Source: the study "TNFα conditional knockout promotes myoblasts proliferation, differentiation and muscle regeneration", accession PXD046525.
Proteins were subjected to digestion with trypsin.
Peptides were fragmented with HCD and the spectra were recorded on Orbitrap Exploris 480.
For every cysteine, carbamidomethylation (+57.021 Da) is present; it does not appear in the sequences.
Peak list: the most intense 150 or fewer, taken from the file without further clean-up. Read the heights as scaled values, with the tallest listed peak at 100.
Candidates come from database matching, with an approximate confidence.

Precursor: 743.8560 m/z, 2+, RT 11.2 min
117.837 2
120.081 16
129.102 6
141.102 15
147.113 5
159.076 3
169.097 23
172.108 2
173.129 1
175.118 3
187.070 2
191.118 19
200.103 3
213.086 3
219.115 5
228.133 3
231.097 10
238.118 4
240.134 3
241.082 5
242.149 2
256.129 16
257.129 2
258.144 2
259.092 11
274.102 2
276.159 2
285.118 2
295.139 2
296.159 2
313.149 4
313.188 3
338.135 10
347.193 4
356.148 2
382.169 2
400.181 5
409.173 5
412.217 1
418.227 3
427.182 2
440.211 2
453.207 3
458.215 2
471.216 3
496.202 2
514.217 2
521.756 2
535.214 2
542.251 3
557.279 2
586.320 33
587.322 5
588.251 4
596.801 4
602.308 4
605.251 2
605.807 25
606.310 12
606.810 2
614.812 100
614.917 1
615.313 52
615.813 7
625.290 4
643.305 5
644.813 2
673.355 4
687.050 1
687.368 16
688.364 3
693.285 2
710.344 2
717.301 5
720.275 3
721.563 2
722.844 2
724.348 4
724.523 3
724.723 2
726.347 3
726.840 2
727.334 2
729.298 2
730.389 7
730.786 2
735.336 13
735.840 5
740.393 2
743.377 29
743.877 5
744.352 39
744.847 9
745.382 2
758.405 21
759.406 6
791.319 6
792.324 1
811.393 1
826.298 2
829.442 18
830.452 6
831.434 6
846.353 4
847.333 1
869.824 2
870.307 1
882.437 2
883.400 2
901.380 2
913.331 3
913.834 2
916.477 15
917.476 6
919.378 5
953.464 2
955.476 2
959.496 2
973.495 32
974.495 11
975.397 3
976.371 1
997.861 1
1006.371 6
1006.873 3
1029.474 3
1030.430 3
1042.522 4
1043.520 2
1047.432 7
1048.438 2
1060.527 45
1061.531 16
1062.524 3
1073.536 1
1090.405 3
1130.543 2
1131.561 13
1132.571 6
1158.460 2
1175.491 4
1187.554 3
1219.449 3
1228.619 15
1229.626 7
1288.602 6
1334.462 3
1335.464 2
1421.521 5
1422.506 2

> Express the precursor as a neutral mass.
1485.697 Da, obtained as 2 × (m/z − 1.00728).

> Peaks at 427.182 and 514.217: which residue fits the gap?
It works out to 87.035, which fits serine (S) (residue mass 87.032).

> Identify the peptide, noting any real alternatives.
EEPASGSAATPAAAEK
Probability: 99%

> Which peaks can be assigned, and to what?
147.113 y1 +K, 276.159 y2 +E, 347.193 y3 +A, 418.227 y4 +A, 586.320 y6 +PA, 687.368 y7 +T, 758.405 y8 +A, 829.442 y9 +A, 916.477 y10 +S, 973.495 y11 +G, 1060.527 y12 +S, 1131.561 y13 +A, 1228.619 y14 +P, 614.812 y14^2, 259.092 b2 +EE, 356.148 b3 +P, 427.182 b4 +A, 514.217 b5 +S, 129.102 y1-H2O, 258.144 y2-H2O, 740.393 y8-H2O, 1042.522 y12-H2O, 557.279 y13-H2O^2, 605.807 y14-H2O^2, 241.082 b2-H2O, 338.135 b3-H2O, 409.173 b4-H2O, 496.202 b5-H2O, 231.097 a2, 735.336 precursor-NH3^2, 141.102 int PA-CO, 159.076 int AS, 169.097 int PA, 238.118 int PAS-H2O, 240.134 int PAA, 256.129 int PAS, 313.149 int PASG, 400.181 int PASGS, 587.322 y6 13C, 606.310 y14-H2O^2 13C, 606.810 y14-H2O^2 13C2, 615.313 y14^2 13C, 615.813 y14^2 13C2, 735.840 precursor-NH3^2 13C, 759.406 y8 13C, 830.452 y9 13C, 917.476 y10 13C, 974.495 y11 13C, 1043.520 y12-H2O 13C, 1061.531 y12 13C, 1132.571 y13 13C, 1229.626 y14 13C

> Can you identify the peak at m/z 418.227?
m/z 418.227 is y4: the last 4 residues (AAEK), charge 1+.

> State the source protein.
Myristoylated alanine-rich C-kinase substrate (Marcks, P26645), residues 70 to 85.